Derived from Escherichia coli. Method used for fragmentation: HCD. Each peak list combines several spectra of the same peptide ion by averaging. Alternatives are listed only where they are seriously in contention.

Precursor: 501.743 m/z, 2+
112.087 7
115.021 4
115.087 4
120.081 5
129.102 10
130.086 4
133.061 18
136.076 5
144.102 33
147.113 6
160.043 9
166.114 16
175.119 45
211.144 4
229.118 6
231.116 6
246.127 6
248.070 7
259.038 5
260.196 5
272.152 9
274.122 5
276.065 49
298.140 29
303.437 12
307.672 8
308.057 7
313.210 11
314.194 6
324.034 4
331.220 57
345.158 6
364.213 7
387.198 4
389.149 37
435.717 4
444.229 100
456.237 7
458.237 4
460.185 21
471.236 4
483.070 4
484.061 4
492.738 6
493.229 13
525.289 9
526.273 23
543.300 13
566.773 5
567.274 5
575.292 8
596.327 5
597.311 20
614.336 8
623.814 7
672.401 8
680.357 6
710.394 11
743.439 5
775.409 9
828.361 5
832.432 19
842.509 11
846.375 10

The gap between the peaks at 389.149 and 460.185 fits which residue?
The gap comes to 71.036. The residue that fits is alanine (A), residue mass 71.037.

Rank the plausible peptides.
DC[+57.0215]LAPDRR
Match confidence: very strong

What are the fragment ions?
R-NH3 immonium at 112.087, y1 at 175.119, internal-C[+57.0215]L-CO at 246.127, a2 at 248.070, y4++ at 272.152, internal-C[+57.0215]L at 274.122, b2 at 276.065, y5++ at 307.672, y2-H2O at 313.210, y2-NH3 at 314.194, y2 at 331.220, internal-C[+57.0215]LA at 345.158, y6++ at 364.213, b3 at 389.149, y7-NH3++ at 435.717, y7++ at 444.229, b4 at 460.185, precursor-H2O++ at 492.738, precursor-NH3++ at 493.229, y4-H2O at 525.289, y4-NH3 at 526.273, y4 at 543.300, y5-H2O at 596.327, y5-NH3 at 597.311, y5 at 614.336, y6-NH3 at 710.394, b7 at 828.361

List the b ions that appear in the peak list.
b2, b3, b4 and b7.

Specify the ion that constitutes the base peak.
m/z 444.229 is due to y7++, that is, the last 7 residues (CLAPDRR), charge 2+.

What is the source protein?
Outer membrane protein A (ompA, P0A910), residues 322 to 329.

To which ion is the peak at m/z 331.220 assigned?
The peak at m/z 331.220 is assigned to y2, which represents the last 2 residues (RR), charge 1+.